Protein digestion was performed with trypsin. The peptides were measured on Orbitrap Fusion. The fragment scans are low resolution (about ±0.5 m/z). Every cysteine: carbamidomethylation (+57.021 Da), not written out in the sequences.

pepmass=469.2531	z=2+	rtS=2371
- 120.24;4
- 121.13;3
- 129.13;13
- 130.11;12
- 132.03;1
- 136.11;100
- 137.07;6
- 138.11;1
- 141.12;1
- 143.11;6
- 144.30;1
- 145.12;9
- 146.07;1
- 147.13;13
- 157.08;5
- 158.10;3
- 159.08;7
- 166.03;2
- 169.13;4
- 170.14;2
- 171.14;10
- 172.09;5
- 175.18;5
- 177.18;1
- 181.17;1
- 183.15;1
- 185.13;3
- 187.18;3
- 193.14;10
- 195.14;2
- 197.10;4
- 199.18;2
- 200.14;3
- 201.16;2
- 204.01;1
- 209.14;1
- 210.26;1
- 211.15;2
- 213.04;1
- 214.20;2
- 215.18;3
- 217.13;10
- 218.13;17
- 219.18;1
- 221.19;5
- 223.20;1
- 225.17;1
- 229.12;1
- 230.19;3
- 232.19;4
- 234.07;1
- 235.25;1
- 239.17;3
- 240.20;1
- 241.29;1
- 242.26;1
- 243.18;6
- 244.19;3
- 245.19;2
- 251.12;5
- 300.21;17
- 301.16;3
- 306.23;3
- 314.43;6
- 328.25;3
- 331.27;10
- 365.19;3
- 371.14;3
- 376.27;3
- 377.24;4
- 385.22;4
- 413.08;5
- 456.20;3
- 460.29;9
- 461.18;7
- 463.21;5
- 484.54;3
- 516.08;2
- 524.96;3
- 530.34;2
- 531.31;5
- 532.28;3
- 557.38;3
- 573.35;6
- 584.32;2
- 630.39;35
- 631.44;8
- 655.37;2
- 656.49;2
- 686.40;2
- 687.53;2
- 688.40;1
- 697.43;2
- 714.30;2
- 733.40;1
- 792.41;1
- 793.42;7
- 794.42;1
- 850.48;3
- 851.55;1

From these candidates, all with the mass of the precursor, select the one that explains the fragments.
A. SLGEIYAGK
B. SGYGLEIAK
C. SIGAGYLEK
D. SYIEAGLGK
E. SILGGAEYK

Answer: B (SGYGLEIAK). Matched fragment ions of the b and y series: 5 for A, 11 for B, 3 for C, 7 for D and 5 for E.

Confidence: 99%
Matched peaks:
129.13 → y1-H2O
136.11 → imm. Y
145.12 → b2
147.13 → y1
200.14 → y2-H2O
218.13 → y2
331.27 → y3
365.19 → b4
573.35 → y5
630.39 → y6
631.44 → y6 isotope
793.42 → y7
794.42 → y7 isotope
850.48 → y8
851.55 → y8 isotope